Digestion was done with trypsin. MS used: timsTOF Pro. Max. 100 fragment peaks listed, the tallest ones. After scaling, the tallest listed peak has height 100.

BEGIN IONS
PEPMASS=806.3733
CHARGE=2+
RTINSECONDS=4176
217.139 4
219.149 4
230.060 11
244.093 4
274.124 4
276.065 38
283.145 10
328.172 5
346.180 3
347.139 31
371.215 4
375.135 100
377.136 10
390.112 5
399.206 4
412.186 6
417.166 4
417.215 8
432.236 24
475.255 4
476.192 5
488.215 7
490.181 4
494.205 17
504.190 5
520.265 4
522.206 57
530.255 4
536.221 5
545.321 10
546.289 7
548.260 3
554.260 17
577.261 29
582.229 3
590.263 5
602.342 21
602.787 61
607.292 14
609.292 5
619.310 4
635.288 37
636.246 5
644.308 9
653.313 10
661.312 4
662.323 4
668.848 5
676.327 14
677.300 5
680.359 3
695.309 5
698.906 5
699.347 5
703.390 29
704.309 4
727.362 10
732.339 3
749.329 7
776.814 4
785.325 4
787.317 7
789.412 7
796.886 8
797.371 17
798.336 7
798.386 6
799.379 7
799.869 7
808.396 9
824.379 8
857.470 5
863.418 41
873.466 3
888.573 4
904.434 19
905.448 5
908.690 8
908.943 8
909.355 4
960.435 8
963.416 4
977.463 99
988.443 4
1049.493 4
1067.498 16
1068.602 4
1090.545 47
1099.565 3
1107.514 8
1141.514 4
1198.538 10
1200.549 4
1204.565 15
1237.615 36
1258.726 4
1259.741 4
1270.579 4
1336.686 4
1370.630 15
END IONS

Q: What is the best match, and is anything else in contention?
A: {"C[Carbamidomethyl]DVFINC[Carbamidomethyl]TGLWAR": "99%"}

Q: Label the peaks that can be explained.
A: 276.065 b2, 347.139 a3, 375.135 b3, 432.236 y3, 475.255 internal-DVFI, 494.205 a4, 504.190 b4-H2O, 522.206 b4, 545.321 y4, 602.342 y5, 607.292 a5, 619.310 y10^2+, 635.288 b5, 668.848 y11^2+, 703.390 y6, 749.329 b6, 797.371 prec-H2O^2+, 863.418 y7, 909.355 b7, 960.435 y8-NH3, 977.463 y8, 1090.545 y9, 1237.615 y10, 1336.686 y11

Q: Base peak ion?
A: That's b3 at m/z 375.135, in other words the first 3 residues (CDV), charge 1+.

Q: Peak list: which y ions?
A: y3, y4, y5, y6, y7, y8, y9, y10 and y11.

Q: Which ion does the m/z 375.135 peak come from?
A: That peak, m/z 375.135, is b3: the first 3 residues (CDV), charge 1+.